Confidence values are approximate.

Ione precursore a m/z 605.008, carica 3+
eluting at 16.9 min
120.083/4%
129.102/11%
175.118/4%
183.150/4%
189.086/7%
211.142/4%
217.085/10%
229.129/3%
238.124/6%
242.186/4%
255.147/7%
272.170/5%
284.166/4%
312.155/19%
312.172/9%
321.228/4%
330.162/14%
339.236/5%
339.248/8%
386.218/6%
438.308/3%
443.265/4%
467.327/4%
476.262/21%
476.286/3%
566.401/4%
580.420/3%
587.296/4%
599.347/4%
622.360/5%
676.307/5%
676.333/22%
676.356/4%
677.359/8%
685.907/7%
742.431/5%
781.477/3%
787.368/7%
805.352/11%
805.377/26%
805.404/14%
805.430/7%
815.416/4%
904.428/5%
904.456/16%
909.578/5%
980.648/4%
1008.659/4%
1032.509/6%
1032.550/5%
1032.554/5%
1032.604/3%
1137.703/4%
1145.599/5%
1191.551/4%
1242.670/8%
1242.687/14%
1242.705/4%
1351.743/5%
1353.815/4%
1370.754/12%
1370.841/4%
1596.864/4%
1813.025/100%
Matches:
1. DTLIKPIKVEAEGFPR | confident, 99%
Matched intensity: 64%
Bonds covered: 11 of 15
Peak assignments: precursor at 1813.025, y7 at 805.377, y6 at 676.333, y4 at 476.262, b3-H2O at 312.155, y8 at 904.456, b3 at 330.162, y11 at 1242.687, y12 at 1370.754, b2 at 217.085, y7-H2O at 787.368, y2-NH3 at 255.147, a2 at 189.086, b8 at 909.578, y13++ at 742.431, internal-IKP at 339.236, y9 at 1032.550, y2 at 272.170, imm. F at 120.083, b10 at 1137.703, internal-PI-CO at 183.150, y5-H2O at 587.296, b9 at 1008.659, y1 at 175.118, internal-PI at 211.142, a9 at 980.648, precursor-NH3+++ at 599.347, internal-IK at 242.186, b7 at 781.477, internal-PIKV at 438.308

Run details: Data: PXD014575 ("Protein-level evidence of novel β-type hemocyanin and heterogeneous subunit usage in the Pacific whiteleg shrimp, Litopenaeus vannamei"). Taxon: Penaeus vannamei. Sample conditions: material: hemolymph. Protease: trypsin. Analysis was carried out on TripleTOF 5600.